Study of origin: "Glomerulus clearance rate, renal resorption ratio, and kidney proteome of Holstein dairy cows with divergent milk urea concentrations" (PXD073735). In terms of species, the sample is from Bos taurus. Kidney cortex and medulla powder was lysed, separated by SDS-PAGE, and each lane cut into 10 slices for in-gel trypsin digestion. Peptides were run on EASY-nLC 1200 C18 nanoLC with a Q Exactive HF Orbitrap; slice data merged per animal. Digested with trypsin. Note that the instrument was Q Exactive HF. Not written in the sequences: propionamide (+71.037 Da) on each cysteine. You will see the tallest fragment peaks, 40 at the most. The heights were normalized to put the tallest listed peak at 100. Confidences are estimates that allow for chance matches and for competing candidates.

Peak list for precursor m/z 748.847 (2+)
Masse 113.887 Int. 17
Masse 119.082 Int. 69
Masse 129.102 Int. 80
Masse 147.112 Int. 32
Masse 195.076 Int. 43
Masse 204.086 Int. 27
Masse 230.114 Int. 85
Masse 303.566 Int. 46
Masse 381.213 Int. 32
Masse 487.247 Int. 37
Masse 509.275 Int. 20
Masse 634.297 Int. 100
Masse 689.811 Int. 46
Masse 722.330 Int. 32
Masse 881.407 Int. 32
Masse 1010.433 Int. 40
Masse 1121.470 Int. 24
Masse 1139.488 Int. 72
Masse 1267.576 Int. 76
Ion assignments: [(147.11, "y1"), (381.21, "y3"), (509.28, "y4"), (881.41, "y7"), (1010.43, "y8"), (1139.49, "y9"), (1267.58, "y10"), (634.30, "y10++"), (230.11, "b2"), (487.25, "b4"), (129.10, "y1-H2O"), (1121.47, "y9-H2O"), (689.81, "y11-NH3++")]
Matches: {"TQKEENEEQSFK": "very strong, 99%"}
Modifications: none; Molecular formula: C62H97N17O26; Matched intensity: 74%; Bonds covered: 7 of 11; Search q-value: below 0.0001; Protein match: Kinesin family member 13B (KIF13B, A0A3Q1NM85); Organism: Bos taurus; Observed mass: 1495.679 Da; Order taken from the database: T1-Q2, N6-E8, S10-F11